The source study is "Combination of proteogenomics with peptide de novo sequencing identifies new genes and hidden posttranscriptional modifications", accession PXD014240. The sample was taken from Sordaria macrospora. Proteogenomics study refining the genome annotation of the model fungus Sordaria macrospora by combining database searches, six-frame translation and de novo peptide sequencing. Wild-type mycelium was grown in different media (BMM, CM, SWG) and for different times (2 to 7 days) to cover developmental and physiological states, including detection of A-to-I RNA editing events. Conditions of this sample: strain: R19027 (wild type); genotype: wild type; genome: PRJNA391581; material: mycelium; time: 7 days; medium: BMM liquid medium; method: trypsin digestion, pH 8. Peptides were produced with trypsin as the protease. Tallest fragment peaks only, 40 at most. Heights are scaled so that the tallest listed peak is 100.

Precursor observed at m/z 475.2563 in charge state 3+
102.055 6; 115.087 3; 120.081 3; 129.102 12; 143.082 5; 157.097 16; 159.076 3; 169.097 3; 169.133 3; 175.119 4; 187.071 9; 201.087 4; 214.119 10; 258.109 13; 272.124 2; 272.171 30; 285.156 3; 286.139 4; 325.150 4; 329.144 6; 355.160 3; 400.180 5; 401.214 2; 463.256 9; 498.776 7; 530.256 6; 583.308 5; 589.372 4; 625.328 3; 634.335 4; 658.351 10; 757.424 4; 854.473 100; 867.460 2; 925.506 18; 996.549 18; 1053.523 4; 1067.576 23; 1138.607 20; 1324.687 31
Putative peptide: VGEAAAAPVKEEPR, 99%
Formula: C61H102N18O21 | Calculated mass: 1422.7467 Da | Error: +0.3 ppm | Bond coverage: 13 of 13 | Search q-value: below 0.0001 | Protein's organism: Sordaria macrospora | Order not fixed by the main ion series: none
Ions assigned:
102.055 6 imm E; 115.087 3 internal AA-28; 120.081 3 none; 129.102 12 a2; 143.082 5 internal AA; 157.097 16 b2; 159.076 3 internal GE-28; 169.097 3 internal AP; 169.133 3 none; 175.119 4 y1; 187.071 9 internal GE; 201.087 4 internal EA; 214.119 10 internal AAA; 258.109 13 internal GEA; 272.124 2 internal EAA; 272.171 30 y2; 285.156 3 internal AAAA; 286.139 4 b3; 325.150 4 none; 329.144 6 internal GEAA; 355.160 3 none; 400.180 5 none; 401.214 2 y3; 463.256 9 y8(2+); 498.776 7 y9(2+); 530.256 6 y4; 583.308 5 internal PVKEE; 589.372 4 none; 625.328 3 b13(2+); 634.335 4 y12(2+); 658.351 10 y5; 757.424 4 y6; 854.473 100 y7; 867.460 2 none; 925.506 18 y8; 996.549 18 y9; 1053.523 4 none; 1067.576 23 y10; 1138.607 20 y11; 1324.687 31 y13